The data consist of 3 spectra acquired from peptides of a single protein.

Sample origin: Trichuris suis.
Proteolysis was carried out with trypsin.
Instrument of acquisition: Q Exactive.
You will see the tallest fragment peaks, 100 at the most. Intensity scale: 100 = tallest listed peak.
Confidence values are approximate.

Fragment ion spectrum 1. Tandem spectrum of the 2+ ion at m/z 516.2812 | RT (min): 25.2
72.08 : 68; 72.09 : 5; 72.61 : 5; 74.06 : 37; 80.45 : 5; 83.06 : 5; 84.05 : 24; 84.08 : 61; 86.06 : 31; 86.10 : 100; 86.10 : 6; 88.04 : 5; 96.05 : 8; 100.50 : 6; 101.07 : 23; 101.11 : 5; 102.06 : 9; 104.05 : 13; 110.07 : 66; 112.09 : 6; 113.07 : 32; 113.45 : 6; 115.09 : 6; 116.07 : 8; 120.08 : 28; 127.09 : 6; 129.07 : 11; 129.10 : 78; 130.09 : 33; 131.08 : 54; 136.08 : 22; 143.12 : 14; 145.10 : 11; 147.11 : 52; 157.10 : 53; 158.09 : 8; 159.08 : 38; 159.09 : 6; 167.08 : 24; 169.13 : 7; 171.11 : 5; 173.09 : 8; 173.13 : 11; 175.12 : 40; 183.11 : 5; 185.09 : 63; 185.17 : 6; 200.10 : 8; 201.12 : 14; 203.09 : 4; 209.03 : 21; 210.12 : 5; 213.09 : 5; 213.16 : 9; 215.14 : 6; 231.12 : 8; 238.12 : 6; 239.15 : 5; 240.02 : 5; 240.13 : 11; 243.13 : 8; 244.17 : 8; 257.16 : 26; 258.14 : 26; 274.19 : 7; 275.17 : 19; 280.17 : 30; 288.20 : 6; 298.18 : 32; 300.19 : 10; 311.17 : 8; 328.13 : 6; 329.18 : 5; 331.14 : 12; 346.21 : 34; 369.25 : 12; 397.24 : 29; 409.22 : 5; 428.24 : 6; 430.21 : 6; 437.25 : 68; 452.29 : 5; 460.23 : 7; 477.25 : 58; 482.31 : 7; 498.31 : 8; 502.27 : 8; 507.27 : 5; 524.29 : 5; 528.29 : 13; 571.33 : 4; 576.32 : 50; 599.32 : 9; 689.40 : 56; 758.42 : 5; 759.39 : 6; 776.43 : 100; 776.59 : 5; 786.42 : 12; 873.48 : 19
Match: GTPSLVMAQK (prob. 99%)
Ions assigned: 147.11 y1, 275.17 y2, 346.21 y3, 477.25 y4, 576.32 y5, 689.40 y6, 776.43 y7, 873.48 y8, 437.25 y8++, 159.08 b2, 129.10 y1-H2O, 130.09 y1-NH3, 257.16 y2-H2O, 258.14 y2-NH3, 329.18 y3-NH3, 460.23 y4-NH3, 758.42 y7-H2O, 428.24 y8-H2O++, 238.12 b3-H2O, 131.08 a2, 157.10 internal-PS-CO, 167.08 internal-PS-H2O, 173.13 internal-SL-CO, 183.11 internal-SL-H2O, 185.09 internal-PS, 185.17 internal-LV-CO, 200.10 internal-AQ, 201.12 internal-SL, 203.09 internal-MA, 213.16 internal-LV, 231.12 internal-VM, 280.17 internal-PSL-H2O, 298.18 internal-PSL, 300.19 internal-SLV, 331.14 internal-MAQ, 397.24 internal-PSLV, 430.21 internal-VMAQ, 528.29 internal-PSLVM, 599.32 internal-PSLVMA, 72.08 V immonium, 74.06 T immonium, 84.05 Q-NH3 immonium, 84.08 K-NH3 immonium, 86.10 L/I immonium, 101.07 Q immonium, 101.11 K immonium, 104.05 M immonium

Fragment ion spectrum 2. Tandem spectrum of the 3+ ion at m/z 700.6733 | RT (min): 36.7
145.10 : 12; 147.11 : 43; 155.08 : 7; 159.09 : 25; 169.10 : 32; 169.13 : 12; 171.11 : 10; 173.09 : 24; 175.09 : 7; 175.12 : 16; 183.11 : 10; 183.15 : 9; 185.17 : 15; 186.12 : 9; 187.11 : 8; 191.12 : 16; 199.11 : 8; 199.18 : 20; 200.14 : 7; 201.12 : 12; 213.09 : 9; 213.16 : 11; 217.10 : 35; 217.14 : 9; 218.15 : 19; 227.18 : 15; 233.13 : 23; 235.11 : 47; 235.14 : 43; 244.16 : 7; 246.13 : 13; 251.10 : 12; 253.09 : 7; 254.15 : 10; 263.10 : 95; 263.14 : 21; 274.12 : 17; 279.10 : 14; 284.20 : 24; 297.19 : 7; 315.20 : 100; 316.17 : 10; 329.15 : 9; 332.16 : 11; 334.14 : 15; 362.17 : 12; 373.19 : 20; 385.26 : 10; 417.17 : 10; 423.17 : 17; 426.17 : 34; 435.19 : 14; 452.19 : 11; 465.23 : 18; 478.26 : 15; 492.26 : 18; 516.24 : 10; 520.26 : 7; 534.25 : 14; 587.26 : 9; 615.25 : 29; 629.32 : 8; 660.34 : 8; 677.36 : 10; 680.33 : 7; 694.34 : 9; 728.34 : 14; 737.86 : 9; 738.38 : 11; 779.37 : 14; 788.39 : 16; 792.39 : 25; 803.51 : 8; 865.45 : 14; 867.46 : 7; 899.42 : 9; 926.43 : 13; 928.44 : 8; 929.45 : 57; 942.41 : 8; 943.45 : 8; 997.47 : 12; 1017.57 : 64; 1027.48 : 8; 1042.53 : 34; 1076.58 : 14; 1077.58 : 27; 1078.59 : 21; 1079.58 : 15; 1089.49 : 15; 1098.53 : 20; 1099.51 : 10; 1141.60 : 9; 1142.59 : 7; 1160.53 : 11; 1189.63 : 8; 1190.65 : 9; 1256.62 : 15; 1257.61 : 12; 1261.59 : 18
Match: FDYVTAFDVIHDQAYPAK (prob. 99%)
Ions assigned: 147.11 y1, 218.15 y2, 315.20 y3, 478.26 y4, 677.36 y6, 792.39 y7, 929.45 y8, 465.23 y8++, 1042.53 y9, 1141.60 y10, 1256.62 y11, 737.86 y13++, 788.39 y14++, 263.10 b2, 426.17 b3, 200.14 y2-H2O, 201.12 y2-NH3, 297.19 y3-H2O, 660.34 y6-NH3, 235.11 a2, 332.16 internal-AYP, 334.14 internal-AFD, 362.17 internal-FDV, 435.19 internal-TAFD, 452.19 internal-HDQA

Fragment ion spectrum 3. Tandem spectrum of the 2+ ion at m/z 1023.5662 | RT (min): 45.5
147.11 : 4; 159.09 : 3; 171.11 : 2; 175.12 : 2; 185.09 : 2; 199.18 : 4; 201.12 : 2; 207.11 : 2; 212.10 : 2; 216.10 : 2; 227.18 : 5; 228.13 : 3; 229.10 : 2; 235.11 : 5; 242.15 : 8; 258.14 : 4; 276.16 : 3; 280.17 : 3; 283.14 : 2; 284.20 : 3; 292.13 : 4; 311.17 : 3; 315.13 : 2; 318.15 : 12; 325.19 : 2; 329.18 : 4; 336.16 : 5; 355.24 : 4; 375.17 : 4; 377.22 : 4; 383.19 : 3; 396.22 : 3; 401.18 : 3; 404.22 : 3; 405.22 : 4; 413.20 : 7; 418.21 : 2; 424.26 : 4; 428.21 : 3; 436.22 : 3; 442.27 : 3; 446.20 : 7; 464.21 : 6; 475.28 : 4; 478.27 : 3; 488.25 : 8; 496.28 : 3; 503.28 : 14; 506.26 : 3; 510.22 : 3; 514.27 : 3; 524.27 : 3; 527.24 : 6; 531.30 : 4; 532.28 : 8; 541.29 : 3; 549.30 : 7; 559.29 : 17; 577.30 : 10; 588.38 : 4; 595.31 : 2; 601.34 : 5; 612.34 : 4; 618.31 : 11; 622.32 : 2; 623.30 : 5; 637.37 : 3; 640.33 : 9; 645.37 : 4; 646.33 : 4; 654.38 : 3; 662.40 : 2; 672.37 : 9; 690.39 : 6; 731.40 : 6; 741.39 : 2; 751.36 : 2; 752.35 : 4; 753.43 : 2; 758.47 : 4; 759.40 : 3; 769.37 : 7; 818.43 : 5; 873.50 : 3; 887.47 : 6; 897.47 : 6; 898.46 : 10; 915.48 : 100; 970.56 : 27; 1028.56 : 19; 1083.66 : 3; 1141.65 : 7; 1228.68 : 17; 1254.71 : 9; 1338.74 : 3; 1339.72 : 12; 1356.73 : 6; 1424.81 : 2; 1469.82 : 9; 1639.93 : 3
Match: ATYAGLLQSLIPSIDNLEK (prob. 90%)
Ions assigned: 147.11 y1, 276.16 y2, 503.28 y4, 618.31 y5, 731.40 y6, 915.48 y8, 1028.56 y9, 1141.65 y10, 1356.73 y12, 1469.82 y13, 1639.93 y15, 336.16 b3, 464.21 b5, 577.30 b6, 690.39 b7, 818.43 b8, 258.14 y2-H2O, 897.47 y8-H2O, 1338.74 y12-H2O, 1339.72 y12-NH3, 318.15 b3-H2O, 446.20 b5-H2O, 559.29 b6-H2O, 672.37 b7-H2O, 887.47 b9-H2O, 436.22 a5, 549.30 a6, 171.11 internal-GL, 185.09 internal-PS, 199.18 internal-LL-CO, 201.12 internal-SL, 207.11 internal-YA-CO, 216.10 internal-QS, 227.18 internal-LL, 228.13 internal-NL, 235.11 internal-YA, 242.15 internal-LQ, 284.20 internal-GLL, 292.13 internal-YAG, 311.17 internal-LQS-H2O, 329.18 internal-LQS, 355.24 internal-LLQ, 413.20 internal-PSID, 442.27 internal-LLQS, 527.24 internal-PSIDN, 640.33 internal-PSIDNL

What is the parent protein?
Uncharacterized protein (M513_09097, A0A085LYF8).

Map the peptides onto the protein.
ATYAGLLQSLIPSIDNLEK (340-358), GTPSLVMAQK (374-383), FDYVTAFDVIHDQAYPAK (433-450).

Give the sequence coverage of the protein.
Together they cover 47 out of 550 residues (9%).